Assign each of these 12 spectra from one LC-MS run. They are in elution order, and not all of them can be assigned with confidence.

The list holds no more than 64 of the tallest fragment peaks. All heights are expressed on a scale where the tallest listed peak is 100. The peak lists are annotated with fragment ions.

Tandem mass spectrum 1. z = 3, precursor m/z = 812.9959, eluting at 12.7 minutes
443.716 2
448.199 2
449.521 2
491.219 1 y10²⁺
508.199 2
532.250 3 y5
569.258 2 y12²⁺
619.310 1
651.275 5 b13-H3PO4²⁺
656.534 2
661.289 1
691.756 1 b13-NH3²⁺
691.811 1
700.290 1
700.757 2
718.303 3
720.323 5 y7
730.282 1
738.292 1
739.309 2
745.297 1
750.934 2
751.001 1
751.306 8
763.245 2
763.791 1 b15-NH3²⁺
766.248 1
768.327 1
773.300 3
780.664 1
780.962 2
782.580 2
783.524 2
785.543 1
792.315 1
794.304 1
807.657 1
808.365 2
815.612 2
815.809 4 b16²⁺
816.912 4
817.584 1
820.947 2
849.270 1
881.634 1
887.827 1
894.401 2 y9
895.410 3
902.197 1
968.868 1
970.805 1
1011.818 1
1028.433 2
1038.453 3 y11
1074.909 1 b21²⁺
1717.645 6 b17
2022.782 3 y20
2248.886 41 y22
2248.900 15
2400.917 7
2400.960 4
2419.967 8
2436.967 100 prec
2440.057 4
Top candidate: STPESGDSDKES(ph)VGSSSTSNEGGR
Certainty: 0.30
Other contenders: ST(ph)PESGDSDKESVGSSSTSNEGGR [0.20]; S(ph)TPESGDSDKESVGSSSTSNEGGR [0.15]; STPES(ph)GDSDKESVGSSSTSNEGGR [0.10]; none of these [0.25]
Same sequence; the site is what is uncertain.
Measured neutral mass: 2435.966 Da

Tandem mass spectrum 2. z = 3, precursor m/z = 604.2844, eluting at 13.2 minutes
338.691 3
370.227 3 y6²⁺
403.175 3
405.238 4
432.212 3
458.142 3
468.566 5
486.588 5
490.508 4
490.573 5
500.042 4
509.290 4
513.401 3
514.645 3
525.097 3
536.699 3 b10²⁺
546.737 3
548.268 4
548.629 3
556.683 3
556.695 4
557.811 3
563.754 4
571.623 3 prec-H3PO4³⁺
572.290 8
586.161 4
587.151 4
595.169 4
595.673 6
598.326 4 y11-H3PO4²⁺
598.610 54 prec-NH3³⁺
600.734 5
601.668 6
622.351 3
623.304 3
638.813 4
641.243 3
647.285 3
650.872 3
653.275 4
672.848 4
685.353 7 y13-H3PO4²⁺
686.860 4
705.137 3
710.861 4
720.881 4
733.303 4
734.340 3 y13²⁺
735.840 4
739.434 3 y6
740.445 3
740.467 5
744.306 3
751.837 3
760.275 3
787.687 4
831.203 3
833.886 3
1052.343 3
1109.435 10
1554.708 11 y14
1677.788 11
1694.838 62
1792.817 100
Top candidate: QQSSSSKGDS(ph)PELKPR
Certainty: 0.55
Other contenders: QQSSSS(ph)KGDSPELKPR [0.30]; none of these [0.15]
Same sequence; the site is what is uncertain.
Organism: Homo sapiens
Measured neutral mass: 1809.831 Da

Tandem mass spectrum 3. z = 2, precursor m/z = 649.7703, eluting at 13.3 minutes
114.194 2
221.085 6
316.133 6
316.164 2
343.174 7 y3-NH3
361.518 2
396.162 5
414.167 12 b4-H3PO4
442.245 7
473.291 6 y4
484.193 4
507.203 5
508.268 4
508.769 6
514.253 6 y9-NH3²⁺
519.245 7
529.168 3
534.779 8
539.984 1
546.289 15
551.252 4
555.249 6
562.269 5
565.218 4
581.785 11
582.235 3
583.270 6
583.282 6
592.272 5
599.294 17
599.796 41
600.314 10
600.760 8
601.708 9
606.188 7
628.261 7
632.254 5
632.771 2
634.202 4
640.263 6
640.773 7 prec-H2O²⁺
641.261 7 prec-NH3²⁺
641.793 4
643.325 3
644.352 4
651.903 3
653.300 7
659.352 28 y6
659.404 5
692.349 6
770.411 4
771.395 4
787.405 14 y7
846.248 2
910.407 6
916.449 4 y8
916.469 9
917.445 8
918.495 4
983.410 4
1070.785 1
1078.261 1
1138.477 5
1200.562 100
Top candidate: S(ph)SQEQGELQGR
Certainty: 0.70
Other contenders: SS(ph)QEQGELQGR [0.15]
Same sequence; the site is what is uncertain.
Organism: Homo sapiens
Measured neutral mass: 1297.526 Da

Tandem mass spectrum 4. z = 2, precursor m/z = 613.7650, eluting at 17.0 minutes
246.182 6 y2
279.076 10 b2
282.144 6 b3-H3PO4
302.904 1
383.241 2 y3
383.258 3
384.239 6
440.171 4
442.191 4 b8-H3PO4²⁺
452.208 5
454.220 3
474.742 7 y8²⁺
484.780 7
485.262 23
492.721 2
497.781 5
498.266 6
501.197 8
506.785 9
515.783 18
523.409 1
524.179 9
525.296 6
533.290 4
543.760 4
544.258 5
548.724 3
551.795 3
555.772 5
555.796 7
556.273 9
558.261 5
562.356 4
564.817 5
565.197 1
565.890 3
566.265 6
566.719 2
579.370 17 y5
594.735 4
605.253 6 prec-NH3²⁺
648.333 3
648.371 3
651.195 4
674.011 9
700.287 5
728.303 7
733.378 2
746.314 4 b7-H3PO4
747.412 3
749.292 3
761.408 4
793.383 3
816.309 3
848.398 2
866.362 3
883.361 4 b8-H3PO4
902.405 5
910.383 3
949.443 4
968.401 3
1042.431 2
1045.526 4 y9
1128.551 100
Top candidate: T(ph)PTST(ph)PVHVK
Certainty: 0.60
Other contenders: T(ph)PTS(ph)TPVHVK [0.25]; T(ph)PT(ph)STPVHVK [0.15]
Same sequence; the site is what is uncertain.
Organism: Homo sapiens
Measured neutral mass: 1225.515 Da

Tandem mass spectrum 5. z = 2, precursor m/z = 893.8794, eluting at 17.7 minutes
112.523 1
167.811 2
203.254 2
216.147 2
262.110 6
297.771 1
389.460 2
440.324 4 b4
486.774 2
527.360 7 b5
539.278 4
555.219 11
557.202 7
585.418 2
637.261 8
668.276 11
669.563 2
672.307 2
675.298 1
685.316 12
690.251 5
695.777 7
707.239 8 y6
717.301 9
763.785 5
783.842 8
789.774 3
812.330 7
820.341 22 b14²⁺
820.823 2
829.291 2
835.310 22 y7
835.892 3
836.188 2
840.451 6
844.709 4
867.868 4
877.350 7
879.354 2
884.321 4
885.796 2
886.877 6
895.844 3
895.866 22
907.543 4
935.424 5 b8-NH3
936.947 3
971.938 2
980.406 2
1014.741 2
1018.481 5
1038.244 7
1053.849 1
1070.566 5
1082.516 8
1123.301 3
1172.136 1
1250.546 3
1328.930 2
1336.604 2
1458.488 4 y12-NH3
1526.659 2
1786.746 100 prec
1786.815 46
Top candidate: VVLKSDT(ph)EQSEDNNE
Certainty: 0.65
Other contenders: VVLKS(ph)DTEQSEDNNE [0.15]; VVLKSDTEQS(ph)EDNNE [0.10]
Same sequence; the site is what is uncertain.
Organism: Homo sapiens
Measured neutral mass: 1785.744 Da

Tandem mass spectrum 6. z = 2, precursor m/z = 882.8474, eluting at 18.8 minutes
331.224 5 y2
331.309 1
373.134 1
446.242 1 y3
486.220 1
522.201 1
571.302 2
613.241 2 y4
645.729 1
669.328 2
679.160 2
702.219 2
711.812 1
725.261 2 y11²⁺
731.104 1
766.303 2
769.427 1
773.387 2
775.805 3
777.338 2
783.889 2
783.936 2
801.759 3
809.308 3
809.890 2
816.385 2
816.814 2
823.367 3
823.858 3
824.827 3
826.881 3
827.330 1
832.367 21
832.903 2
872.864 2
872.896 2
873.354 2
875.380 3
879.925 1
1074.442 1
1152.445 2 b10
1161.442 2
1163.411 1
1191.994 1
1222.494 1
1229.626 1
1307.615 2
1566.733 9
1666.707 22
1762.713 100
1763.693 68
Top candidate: TLTDEVNS(ph)PDS(ph)DRR
Certainty: 0.50
Other contenders: T(ph)LTDEVNSPDS(ph)DRR [0.20]; TLT(ph)DEVNSPDS(ph)DRR [0.10]; none of these [0.20]
Same sequence; the site is what is uncertain.
Organism: Homo sapiens
Measured neutral mass: 1763.680 Da

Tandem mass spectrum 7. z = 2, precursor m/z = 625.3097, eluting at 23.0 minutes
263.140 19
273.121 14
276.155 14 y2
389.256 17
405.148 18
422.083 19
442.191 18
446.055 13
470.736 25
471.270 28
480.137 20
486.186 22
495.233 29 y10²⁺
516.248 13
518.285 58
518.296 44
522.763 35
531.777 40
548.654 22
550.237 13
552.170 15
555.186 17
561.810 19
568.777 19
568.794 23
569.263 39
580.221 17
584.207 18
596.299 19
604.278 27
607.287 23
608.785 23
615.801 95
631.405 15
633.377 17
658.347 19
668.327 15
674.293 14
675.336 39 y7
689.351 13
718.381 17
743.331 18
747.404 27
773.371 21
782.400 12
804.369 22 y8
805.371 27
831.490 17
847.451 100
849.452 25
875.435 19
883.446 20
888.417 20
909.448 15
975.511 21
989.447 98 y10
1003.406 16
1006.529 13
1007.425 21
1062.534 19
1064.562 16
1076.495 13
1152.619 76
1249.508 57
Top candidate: LFGQESGPSAEK
Certainty: 0.55
Other contenders: GESQTDIEITR via the M+1 peak [0.10]; none of these [0.35]
More than one peptide fits the precursor and some of the fragments.
Measured neutral mass: 1248.605 Da

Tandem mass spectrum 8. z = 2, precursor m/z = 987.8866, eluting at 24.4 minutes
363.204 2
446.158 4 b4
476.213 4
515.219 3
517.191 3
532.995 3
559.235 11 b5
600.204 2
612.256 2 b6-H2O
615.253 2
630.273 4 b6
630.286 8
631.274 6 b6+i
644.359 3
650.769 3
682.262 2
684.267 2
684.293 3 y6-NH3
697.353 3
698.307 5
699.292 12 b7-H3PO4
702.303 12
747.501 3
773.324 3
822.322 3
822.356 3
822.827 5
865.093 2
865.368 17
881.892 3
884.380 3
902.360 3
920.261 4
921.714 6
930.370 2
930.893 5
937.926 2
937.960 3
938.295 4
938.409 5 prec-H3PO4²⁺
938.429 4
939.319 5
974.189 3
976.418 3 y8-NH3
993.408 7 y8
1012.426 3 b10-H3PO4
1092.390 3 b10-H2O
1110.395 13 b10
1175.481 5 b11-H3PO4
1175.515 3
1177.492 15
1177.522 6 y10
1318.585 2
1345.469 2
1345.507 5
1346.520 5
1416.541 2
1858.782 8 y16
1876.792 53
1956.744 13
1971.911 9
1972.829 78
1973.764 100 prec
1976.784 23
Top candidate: DSENLAS(ph)PSEYPENGER via the M+1 peak
Certainty: 0.85
Other contenders: none of these [0.15]
Mods: phosphorylation on S7
Formula: C77H117N22O37P
Monoisotopic mass: 1972.7688 Da
Measured neutral mass: 1973.759 Da (M+1 peak)

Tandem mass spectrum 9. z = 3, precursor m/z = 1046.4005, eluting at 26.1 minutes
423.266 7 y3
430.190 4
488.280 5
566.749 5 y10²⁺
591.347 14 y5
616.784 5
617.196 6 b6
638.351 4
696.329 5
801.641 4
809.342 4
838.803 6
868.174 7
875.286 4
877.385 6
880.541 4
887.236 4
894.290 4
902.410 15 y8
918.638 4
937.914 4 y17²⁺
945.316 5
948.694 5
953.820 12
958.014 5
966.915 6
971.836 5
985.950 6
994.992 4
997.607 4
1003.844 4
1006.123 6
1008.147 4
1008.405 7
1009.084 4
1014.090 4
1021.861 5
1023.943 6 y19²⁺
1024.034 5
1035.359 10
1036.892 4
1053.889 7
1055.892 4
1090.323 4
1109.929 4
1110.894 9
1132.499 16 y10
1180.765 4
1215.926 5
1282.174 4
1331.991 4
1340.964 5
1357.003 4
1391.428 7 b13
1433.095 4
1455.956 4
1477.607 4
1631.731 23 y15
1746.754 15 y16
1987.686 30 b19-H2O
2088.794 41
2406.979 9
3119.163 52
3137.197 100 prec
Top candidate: GEADDEDDDEDGQDNQGTVTEGSS(ph)PAYLK
Certainty: 0.75
Other contenders: GEADDEDDDEDGQDNQGTVTEGS(ph)SPAYLK [0.15]
Same sequence; the site is what is uncertain.
Organism: Homo sapiens
Measured neutral mass: 3136.180 Da

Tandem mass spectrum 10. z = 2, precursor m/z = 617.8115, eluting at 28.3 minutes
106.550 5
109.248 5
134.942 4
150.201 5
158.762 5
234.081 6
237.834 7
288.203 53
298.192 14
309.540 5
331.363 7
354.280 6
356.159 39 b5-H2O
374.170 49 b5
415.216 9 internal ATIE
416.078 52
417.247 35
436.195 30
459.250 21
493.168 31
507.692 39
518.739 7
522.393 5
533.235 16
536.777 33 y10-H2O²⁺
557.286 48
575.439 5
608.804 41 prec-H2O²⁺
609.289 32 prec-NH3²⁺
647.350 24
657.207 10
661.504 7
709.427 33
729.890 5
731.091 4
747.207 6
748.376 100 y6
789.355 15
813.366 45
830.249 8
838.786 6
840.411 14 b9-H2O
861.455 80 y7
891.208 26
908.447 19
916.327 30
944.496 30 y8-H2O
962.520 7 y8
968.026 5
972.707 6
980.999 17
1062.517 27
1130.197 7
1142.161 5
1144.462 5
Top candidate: SGGATIEELTEK
Certainty: 0.55
Other contenders: none of these [0.45]
Measured neutral mass: 1233.608 Da

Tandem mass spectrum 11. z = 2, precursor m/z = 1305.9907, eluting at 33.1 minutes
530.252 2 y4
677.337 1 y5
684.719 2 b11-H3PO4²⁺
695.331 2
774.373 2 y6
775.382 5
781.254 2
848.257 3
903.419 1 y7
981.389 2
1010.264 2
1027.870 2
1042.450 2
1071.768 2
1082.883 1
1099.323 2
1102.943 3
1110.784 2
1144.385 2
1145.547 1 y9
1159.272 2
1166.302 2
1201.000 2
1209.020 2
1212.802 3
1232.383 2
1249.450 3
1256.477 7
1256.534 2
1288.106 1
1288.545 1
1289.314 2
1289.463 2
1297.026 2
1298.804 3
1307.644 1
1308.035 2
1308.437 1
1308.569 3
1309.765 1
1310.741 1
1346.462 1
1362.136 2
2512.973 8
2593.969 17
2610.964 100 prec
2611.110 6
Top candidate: EKEDNS(ph)S(ph)EEEEEIEPFPEER
Certainty: 0.90
Mods: phosphorylation on S6 and phosphorylation on S7
Formula: C101H153N25O52P2
Monoisotopic mass: 2609.9572 Da
Organism: Homo sapiens
Measured neutral mass: 2609.967 Da

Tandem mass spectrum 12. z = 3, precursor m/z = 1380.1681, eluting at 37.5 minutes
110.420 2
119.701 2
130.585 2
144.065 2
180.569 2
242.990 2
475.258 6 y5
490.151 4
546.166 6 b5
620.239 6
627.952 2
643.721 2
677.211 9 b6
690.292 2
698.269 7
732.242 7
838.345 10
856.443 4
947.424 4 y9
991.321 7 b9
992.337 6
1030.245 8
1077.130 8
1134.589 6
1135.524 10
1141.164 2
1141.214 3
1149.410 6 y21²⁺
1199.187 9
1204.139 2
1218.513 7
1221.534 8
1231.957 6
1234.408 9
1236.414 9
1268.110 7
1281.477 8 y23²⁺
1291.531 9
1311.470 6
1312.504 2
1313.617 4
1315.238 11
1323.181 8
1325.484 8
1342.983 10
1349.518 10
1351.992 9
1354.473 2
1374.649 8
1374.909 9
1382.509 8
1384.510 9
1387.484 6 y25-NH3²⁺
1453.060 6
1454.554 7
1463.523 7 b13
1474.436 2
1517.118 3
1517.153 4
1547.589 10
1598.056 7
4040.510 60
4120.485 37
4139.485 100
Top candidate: EDEDGMANEDELDNTYTGS(ph)GDEDALS(ph)EEDDELGEAAK
Certainty: 0.25
Other contenders: EDEDGMANEDELDNTYT(ph)GSGDEDALS(ph)EEDDELGEAAK [0.15]; EDEDGMANEDELDNTY(ph)TGSGDEDALS(ph)EEDDELGEAAK [0.10]; none of these [0.50]
Same sequence; the site is what is uncertain.
Measured neutral mass: 4137.482 Da

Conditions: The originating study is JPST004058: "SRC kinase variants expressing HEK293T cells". Derived from Homo sapiens. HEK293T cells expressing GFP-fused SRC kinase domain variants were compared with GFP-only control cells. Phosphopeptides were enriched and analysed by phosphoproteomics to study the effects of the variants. Digestion was done with trypsin.